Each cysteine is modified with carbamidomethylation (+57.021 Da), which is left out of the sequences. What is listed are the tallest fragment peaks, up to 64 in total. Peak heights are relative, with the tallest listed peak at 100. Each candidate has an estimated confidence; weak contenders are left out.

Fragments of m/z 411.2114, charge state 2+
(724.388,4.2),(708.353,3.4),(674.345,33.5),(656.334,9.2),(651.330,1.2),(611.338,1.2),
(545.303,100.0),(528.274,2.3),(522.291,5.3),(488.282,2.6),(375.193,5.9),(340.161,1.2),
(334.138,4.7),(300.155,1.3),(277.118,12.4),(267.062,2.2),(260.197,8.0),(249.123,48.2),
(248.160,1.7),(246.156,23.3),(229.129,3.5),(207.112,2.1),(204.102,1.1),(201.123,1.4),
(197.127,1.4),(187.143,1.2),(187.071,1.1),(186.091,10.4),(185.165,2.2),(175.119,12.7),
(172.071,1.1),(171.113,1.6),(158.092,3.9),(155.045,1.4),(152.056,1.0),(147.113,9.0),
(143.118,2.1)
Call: FEGLEAR (confidence 99%)
Chemical formula: C36H56N10O12; Matched intensity: 80%; Bond coverage: 5 of 6; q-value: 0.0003; Source protein: Coatomer subunit epsilon (cope-1, O62246); Position in protein: 129-135; Protein's organism: Caenorhabditis elegans; Order not fixed by the main ion series: L4-E5
Fragment matches:
ion	m/z
y5	545.303
a2	249.123
y6	674.345
y2	246.156
y1	175.119
b2	277.118
y6-H2O	656.334
b3	334.138
y1-NH3	158.092
y2-NH3	229.129
y4	488.282
y5-NH3	528.274
int(GL-CO)	143.118
int(GL)	171.113
int(EGL)	300.155
int(EG)	187.071

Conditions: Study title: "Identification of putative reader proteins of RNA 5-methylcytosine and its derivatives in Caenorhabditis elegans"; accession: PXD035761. The sample comes from Caenorhabditis elegans. The sample: material: whole worm lysate, RNA bait pulldown; time: gravid adult; medium: NGM plates with E. coli HB101. Proteins were proteolysed with trypsin. Data acquired on Q Exactive. Fragments with a clear isotope pattern were recalculated as singly charged ions.